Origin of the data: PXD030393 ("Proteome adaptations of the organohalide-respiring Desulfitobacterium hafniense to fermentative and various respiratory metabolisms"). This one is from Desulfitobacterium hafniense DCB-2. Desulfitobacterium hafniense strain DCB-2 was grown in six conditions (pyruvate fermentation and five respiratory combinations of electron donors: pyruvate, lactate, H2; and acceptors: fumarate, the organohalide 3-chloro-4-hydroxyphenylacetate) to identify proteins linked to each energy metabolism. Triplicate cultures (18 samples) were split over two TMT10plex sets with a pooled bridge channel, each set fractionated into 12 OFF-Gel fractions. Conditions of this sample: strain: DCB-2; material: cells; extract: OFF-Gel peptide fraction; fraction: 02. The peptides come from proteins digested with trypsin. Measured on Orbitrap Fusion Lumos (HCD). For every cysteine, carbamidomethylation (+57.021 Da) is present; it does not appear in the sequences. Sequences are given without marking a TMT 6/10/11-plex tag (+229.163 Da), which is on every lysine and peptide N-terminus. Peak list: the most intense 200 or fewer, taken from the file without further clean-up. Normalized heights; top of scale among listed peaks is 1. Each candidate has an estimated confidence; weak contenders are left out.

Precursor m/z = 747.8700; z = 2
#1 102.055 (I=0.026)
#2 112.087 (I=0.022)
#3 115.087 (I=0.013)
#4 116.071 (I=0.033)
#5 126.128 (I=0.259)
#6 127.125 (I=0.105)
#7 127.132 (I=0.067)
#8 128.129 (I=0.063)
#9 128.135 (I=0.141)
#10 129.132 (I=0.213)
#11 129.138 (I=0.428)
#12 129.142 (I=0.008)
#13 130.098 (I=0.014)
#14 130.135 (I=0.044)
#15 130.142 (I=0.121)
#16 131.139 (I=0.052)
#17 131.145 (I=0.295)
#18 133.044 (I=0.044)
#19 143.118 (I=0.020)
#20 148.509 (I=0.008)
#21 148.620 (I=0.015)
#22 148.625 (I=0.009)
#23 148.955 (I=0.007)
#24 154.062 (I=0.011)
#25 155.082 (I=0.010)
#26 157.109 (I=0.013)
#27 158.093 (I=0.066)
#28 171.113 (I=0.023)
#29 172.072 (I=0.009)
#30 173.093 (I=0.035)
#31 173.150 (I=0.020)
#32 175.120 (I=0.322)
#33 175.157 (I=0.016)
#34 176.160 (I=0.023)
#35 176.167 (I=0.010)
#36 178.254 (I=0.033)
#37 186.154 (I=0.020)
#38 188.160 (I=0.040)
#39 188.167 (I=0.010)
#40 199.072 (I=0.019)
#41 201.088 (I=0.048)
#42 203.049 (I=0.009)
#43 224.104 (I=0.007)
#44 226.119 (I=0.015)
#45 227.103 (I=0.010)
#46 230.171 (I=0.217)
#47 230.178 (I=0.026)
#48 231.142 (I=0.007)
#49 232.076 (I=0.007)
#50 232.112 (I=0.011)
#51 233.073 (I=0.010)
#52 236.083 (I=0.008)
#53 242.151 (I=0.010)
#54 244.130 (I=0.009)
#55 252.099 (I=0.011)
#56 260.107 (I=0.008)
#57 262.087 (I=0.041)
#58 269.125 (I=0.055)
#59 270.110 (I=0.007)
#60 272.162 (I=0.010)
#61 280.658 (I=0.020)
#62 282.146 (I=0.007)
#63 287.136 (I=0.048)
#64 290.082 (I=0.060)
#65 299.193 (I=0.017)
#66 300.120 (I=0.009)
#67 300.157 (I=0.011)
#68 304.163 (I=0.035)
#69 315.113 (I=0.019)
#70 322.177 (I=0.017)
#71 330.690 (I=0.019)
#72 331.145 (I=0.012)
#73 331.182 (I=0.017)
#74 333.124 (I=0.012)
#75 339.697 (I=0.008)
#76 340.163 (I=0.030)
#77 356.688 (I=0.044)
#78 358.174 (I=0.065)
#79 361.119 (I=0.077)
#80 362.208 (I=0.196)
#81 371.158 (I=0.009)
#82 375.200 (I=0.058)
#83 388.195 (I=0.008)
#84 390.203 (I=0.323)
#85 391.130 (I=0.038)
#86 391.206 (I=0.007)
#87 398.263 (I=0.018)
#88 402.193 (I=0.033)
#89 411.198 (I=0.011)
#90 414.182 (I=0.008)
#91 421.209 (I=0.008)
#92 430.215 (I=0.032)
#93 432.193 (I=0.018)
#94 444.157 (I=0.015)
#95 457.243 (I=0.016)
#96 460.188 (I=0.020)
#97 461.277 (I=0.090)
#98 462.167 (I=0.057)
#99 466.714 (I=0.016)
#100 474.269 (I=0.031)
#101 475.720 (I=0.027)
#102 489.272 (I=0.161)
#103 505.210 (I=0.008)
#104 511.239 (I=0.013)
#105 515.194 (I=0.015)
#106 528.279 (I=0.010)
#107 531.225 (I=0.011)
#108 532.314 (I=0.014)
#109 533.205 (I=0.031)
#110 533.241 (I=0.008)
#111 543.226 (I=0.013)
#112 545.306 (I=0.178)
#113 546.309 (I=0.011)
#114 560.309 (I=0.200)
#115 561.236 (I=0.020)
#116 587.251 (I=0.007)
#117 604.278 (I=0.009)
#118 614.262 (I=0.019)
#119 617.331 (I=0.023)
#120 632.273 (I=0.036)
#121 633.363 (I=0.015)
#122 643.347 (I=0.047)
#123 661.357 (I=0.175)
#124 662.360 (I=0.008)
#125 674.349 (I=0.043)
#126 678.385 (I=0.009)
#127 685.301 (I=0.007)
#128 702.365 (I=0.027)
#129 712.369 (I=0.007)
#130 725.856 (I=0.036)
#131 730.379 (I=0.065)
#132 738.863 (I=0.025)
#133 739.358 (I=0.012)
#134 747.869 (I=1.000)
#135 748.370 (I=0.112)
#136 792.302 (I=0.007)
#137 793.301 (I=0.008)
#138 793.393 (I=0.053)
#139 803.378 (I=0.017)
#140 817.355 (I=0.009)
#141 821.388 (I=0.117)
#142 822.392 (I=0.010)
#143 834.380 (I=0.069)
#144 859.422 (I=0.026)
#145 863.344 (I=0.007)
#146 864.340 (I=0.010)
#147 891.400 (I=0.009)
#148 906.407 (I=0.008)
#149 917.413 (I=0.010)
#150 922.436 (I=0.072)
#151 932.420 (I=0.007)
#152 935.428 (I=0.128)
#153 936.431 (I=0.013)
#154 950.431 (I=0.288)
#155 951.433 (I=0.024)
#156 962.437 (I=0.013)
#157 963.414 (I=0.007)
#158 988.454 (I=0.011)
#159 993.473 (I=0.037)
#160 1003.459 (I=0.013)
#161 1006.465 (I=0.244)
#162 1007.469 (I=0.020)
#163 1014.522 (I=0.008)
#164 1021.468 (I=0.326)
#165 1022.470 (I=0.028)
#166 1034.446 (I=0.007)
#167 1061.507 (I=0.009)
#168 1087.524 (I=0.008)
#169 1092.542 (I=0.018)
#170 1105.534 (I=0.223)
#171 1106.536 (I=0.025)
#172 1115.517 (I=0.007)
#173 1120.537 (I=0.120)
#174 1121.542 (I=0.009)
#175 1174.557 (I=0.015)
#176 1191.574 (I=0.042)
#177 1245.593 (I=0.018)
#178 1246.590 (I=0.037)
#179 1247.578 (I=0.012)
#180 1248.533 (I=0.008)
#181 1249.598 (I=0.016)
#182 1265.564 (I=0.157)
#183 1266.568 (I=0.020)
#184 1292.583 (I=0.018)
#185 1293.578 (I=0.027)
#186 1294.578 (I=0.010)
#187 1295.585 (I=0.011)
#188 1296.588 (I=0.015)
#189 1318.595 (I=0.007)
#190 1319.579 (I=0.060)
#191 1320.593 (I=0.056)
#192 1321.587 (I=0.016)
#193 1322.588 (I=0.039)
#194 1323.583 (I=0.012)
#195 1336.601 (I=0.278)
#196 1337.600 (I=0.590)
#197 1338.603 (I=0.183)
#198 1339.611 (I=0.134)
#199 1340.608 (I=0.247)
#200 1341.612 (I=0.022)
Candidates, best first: {"CVATCEAVAER": "confident"}
Modifications: only the fixed ones; Formula: C57[13C]4H104N17[15N]O21S2; Monoisotopic mass: 1493.7169 Da; Explained intensity: 70%; Neutral mass: 1493.725 Da
Assignments: 102.055 (imm E), 112.087 (imm R-NH3), 126.128 (tag reporter), 127.125 (tag reporter), 127.132 (tag reporter), 128.129 (tag reporter), 128.135 (tag reporter), 129.132 (tag reporter), 129.138 (tag reporter), 129.142 (tag reporter), 130.135 (tag reporter), 130.142 (tag reporter), 131.139 (tag reporter), 131.145 (tag reporter), 133.044 (imm C(cam)), 143.118 (internal VA-CO), 155.082 (internal AT-H2O), 157.109 (y_1-H2O), 158.093 (y_1-NH3), 171.113 (internal VA), 173.093 (internal AT), 175.120 (y_1), 201.088 (internal EA), 230.171 (intact tag), 242.151 (internal AVA), 262.087 (internal TC), 272.162 (internal VAT), 282.146 (internal EAV-H2O), 287.136 (y_2-NH3), 290.082 (internal CE), 300.157 (internal EAV), 304.163 (y_2), 315.113 (internal ATC-H2O), 333.124 (internal ATC), 358.174 (y_3-NH3), 361.119 (internal CEA), 362.208 (a_1), 375.200 (y_3), 390.203 (b_1), 391.130 (internal TCE), 391.206 (b_1 M+1), 432.193 (internal VATC), 457.243 (y_4-NH3), 460.188 (internal CEAV), 461.277 (a_2), 462.167 (internal ATCE), 474.269 (y_4), 489.272 (b_2), 528.279 (y_5-NH3), 532.314 (a_3), 545.306 (y_5), 546.309 (y_5 M+1), 560.309 (b_3), 633.363 (a_4), 643.347 (b_4-H2O), 661.357 (b_4), 662.360 (b_4 M+1), 674.349 (y_6), 738.863 (precursor-H2O 2+), 747.869 (precursor 2+), 748.370 (precursor 2+ M+1), 793.393 (a_5), 803.378 (b_5-H2O), 817.355 (y_7-NH3), 821.388 (b_5), 822.392 (b_5 M+1), 834.380 (y_7), 917.413 (y_8-H2O), 922.436 (a_6), 932.420 (b_6-H2O), 935.428 (y_8), 936.431 (y_8 M+1), 950.431 (b_6), 951.433 (b_6 M+1), 988.454 (y_9-H2O), 993.473 (a_7), 1003.459 (b_7-H2O), 1006.465 (y_9), 1007.469 (y_9 M+1), 1021.468 (b_7), 1022.470 (b_7 M+1), 1087.524 (y_10-H2O), 1092.542 (a_8), 1105.534 (y_10), 1106.536 (y_10 M+1), 1120.537 (b_8), 1121.542 (b_8 M+1), 1191.574 (b_9)